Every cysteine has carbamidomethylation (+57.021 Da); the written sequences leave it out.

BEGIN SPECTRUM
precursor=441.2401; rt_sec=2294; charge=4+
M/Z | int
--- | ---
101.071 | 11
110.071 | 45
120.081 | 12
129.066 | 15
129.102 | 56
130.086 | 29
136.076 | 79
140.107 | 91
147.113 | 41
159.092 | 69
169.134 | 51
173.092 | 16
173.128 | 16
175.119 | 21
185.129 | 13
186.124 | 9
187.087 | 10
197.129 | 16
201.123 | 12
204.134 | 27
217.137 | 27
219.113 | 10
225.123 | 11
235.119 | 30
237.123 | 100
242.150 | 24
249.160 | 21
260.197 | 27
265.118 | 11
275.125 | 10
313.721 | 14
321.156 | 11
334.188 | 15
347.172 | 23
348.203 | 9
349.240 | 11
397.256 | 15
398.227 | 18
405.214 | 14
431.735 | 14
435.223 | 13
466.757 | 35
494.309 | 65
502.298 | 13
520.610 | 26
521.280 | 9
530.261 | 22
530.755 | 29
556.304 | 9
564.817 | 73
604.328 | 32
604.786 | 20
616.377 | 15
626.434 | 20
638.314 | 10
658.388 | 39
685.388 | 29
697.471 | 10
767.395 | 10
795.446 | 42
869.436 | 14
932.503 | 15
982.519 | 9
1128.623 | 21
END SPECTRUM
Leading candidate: GATYGK[Propionyl]PVHHGVNQLK
Confidence in the match: high, 90%
Close rivals: none
PTMs: propionylation on K6
Elemental formula: C79H124N24O22
Calculated mass: 1760.9322 Da
Intensity explained: 38%
Bond coverage: 9 of 15
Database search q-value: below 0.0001
Protein match: Large ribosomal subunit protein eL15 (RPL15, P61313)
Location: 78-93
Organism: Homo sapiens
Stretches of unproven order: G1-A2, T3-Y4, G5-K6, P7-V8, G11-V12, N13-Q14
Interpreted peaks: 147.11 y1; 260.20 y2; 502.30 y4; 658.39 y6; 795.45 y7; 398.23 y7++; 932.50 y8; 466.76 y8++; 1128.62 y10; 564.82 y10++; 685.39 y12++; 129.07 b2; 129.10 y1-H2O; 130.09 y1-NH3; 556.30 y10-NH3++; 101.07 a2; 334.19 int PVH; 405.21 int YGK[Propionyl]; 110.07 imm. H; 136.08 imm. Y

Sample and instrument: Organisms in this study: Escherichia coli and Homo sapiens. Experimental condition: strain: A549; material: cells; treatment: 4% formaldehyde fixation; dose: 1 mM labeling reagent; time: 30 min labeling; medium: Ham's F-12K with 10% FBS. Protease: trypsin. The instrument in this experiment was Orbitrap Eclipse; ions were fragmented by HCD.